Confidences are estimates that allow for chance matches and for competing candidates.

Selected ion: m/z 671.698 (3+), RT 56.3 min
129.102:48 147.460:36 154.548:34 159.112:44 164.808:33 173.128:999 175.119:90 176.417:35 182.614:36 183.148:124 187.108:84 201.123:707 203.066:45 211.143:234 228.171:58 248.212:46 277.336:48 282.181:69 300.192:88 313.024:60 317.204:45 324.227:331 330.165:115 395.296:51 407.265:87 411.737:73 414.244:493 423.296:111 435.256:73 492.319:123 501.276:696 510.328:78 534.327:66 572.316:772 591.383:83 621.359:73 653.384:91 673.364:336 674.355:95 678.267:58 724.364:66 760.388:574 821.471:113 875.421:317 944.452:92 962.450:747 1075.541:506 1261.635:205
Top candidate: SLQ(+0.98)PLLVSVLSDSTASPAAR, 99%
Mods: deamidation on Q3
Calculated mass: 2012.0790 Da
Explained intensity: 86%
Source protein: Interferon-related developmental regulator 2 (IFRD2, Q12894)
Location: 161-180
Taxon: Homo sapiens
Order taken from the database: S1-L2, P4-L6, S8-V9, P17-A19
Peak annotations: 173.128 [a2]; 572.316 [y6]; 962.450 [y10]; 201.123 [b2]; 501.276 [y5]; 760.388 [y8]; 1075.541 [y11]; 414.244 [y4]; 673.364 [y7]; 324.227 [int. PLL]; 875.421 [y9]; 211.143 [int. PL]; 1261.635 [y13]; 183.148 [int. PL-CO]; 330.165 [b3]; 821.471 [b8-H2O]; 423.296 [int. PLLV]; 944.452 [y10-H2O]; 653.384 [b6]; 175.119 [y1]; 300.192 [int. LVS]; 187.108 [int. VS]; 510.328 [int. PLLVS]; 282.181 [int. LVS-H2O]; 203.066 [int. SD]; 159.112 [int. VS-CO]

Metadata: Sample origin: Homo sapiens. Spectra were acquired by HCD fragmentation.